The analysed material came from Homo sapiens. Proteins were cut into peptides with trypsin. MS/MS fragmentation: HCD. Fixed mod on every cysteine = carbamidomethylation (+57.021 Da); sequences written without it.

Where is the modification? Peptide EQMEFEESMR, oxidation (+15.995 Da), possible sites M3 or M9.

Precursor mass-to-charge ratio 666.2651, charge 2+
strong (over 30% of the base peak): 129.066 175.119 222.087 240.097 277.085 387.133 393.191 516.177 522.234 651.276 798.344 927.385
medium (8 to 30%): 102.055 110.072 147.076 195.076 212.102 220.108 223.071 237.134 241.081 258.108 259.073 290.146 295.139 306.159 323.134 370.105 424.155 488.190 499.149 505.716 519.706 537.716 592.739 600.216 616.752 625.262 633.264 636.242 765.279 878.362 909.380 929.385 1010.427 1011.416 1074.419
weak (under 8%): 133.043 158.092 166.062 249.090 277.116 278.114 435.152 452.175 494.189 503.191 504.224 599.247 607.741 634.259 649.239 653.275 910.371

y_4 at 522.234, y_5 at 651.276 and y_6 at 798.344 can be matched with the modification on M3, but not with it on M9. With the modification at M3, the peptide reads EQM(ox)EFEESMR.

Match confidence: near certain, 99%
Peak annotations: a_1 = 102.06, y_1-NH3 = 158.09, y_1 = 175.12, b_2-H2O = 240.10, b_2-NH3 = 241.08, internal-M(ox)E-CO = 249.09, b_2 = 258.11, internal-M(ox)E-H2O = 259.07, internal-M(ox)E = 277.09, internal-EF = 277.12, y_2 = 306.16, b_3-H2O = 387.13, y_3 = 393.19, internal-M(ox)EF = 424.16, y_4-H2O = 504.22, y_8-CH4SO^2 = 505.72, b_4-H2O = 516.18, y_4 = 522.23, y_8^2 = 537.72, y_9-H2O^2 = 592.74, y_5-H2O = 633.26, y_5 = 651.28, y_6 = 798.34, y_7-H2O = 909.38, y_7 = 927.39, y_8-CH4SO = 1010.43, y_8 = 1074.42